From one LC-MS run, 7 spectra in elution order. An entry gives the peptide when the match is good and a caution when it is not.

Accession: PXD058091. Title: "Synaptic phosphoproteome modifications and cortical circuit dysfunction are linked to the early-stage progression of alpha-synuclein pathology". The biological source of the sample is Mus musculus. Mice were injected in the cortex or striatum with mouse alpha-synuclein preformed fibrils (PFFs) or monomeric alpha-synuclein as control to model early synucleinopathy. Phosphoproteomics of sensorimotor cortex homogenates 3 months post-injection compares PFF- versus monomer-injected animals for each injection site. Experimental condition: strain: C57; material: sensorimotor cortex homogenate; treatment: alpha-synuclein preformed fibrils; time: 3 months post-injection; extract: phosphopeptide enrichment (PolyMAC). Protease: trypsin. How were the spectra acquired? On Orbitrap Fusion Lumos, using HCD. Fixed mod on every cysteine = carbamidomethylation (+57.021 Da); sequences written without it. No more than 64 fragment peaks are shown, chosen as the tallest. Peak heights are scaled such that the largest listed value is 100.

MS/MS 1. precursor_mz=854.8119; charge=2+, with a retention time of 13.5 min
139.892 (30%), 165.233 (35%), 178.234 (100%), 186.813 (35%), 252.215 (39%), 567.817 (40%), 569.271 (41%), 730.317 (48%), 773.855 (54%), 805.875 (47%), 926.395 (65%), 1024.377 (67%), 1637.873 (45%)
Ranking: unknown

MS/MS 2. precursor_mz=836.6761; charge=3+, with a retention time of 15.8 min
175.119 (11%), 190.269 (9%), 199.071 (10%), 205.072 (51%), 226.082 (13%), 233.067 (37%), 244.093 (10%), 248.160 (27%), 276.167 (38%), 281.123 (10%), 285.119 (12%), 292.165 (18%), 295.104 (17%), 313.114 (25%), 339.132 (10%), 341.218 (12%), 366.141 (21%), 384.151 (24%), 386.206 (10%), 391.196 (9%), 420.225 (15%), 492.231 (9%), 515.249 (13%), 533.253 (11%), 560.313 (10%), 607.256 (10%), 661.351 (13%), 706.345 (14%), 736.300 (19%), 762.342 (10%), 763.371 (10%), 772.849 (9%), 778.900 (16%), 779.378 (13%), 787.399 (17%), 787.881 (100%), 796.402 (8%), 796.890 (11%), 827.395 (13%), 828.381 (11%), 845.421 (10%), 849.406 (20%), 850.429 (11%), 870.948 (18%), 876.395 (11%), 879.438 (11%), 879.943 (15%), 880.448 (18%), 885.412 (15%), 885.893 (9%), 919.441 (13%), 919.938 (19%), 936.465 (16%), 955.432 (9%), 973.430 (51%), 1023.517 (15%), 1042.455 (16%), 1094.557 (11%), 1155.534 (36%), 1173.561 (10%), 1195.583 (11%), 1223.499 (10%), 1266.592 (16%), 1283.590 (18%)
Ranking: no peptide assigned

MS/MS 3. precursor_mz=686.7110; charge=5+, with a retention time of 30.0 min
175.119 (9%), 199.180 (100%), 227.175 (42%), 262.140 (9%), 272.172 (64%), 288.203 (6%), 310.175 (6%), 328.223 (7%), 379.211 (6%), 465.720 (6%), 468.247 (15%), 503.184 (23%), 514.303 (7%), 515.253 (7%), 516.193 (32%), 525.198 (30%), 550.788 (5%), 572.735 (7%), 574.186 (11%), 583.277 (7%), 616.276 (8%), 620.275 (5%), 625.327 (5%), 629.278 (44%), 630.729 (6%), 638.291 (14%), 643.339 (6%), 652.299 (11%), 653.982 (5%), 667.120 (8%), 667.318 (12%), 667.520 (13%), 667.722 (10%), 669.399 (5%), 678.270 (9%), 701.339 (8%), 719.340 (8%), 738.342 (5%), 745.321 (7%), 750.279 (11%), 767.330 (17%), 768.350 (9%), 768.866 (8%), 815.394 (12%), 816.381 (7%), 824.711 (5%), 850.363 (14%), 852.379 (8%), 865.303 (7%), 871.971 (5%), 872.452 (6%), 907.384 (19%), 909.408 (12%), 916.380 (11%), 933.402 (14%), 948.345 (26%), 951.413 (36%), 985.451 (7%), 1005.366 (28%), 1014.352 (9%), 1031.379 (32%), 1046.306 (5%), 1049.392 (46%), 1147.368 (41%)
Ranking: no reliable match

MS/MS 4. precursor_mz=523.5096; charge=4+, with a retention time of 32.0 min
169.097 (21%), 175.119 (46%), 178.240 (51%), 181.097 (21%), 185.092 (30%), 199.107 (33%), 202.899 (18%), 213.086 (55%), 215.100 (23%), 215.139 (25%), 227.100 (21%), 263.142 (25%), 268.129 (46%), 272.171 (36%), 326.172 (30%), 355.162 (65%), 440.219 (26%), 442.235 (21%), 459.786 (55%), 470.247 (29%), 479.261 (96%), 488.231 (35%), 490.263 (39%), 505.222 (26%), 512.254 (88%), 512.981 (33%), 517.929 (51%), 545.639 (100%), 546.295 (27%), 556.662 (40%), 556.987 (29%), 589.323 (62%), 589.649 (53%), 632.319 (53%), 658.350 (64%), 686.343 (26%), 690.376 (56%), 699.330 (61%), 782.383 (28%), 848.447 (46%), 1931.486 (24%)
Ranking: no peptide assigned

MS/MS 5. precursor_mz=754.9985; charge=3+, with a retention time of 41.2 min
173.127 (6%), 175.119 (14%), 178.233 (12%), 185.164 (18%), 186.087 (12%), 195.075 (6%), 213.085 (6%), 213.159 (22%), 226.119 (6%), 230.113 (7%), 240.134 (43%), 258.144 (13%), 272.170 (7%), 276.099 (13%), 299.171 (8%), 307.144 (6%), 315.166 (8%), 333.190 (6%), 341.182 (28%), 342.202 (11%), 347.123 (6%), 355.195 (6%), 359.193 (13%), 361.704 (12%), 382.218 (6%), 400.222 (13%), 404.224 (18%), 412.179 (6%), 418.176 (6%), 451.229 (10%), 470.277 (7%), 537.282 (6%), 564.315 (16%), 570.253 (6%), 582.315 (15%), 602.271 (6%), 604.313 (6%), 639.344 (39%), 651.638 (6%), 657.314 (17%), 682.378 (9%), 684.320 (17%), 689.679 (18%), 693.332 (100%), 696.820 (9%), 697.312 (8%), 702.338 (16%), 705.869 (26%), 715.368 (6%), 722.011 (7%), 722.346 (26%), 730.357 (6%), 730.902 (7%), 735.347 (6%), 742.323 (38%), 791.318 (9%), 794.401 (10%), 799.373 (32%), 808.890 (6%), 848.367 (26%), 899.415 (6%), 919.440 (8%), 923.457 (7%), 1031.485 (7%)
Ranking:
* VLEKPDPGSLSS(ph)RMS(ph)DASAR (confidence 15%)
* VLEKPDPGS(ph)LSS(ph)RMSDASAR (confidence 15%)
* VLEKPDPGSLS(ph)S(ph)RMSDASAR (confidence 15%)
* VLEKPDPGSLS(ph)SRMS(ph)DASAR (confidence 15%)
Too few site-determining ions to place the modification firmly.
Assignments for the first candidate: y1 at 175.119 | y3 at 333.190 | y4 at 404.224 | b2 at 213.159 | b3 at 342.202 | b6 at 682.378 | y14-H3PO4++ at 742.323 | y16-H3PO4++ at 848.367 | a2 at 185.164 | int. ASA at 230.113 | int. GSL-H2O at 240.134 | int. GSL at 258.144 | int. KPD at 341.182 | int. EKP at 355.195

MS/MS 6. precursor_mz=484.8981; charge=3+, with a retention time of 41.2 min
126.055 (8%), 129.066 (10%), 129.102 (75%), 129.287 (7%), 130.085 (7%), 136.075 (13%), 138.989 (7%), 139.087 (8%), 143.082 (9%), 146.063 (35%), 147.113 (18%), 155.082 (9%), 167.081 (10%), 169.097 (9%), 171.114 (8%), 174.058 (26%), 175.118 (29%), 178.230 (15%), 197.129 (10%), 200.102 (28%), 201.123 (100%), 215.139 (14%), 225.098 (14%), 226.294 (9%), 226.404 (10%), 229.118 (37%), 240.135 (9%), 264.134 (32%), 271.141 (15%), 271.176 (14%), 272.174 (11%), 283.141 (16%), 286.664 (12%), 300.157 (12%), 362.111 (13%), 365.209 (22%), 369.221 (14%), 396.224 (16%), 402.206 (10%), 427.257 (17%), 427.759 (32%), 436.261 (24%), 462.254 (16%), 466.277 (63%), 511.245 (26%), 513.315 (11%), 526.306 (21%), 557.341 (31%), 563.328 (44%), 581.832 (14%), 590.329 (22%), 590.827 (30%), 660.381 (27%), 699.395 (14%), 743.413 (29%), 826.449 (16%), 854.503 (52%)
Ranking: no reliable match

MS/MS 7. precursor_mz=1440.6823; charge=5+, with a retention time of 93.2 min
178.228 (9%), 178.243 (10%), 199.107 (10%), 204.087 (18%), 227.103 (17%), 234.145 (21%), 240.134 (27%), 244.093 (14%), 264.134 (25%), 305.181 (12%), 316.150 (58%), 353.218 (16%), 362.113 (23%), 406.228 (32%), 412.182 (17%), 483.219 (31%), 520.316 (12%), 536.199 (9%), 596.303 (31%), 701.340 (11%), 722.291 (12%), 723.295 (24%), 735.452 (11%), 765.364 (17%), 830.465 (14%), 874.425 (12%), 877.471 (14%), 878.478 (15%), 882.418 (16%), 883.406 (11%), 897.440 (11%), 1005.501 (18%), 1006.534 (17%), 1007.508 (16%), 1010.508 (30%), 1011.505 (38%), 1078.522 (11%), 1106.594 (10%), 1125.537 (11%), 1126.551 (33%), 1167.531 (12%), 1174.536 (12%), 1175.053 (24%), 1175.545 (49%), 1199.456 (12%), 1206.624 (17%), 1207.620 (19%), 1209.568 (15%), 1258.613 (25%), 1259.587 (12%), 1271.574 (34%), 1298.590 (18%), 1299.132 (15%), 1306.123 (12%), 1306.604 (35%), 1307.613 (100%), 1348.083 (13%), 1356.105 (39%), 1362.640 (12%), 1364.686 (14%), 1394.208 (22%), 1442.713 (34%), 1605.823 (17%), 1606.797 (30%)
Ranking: no peptide assigned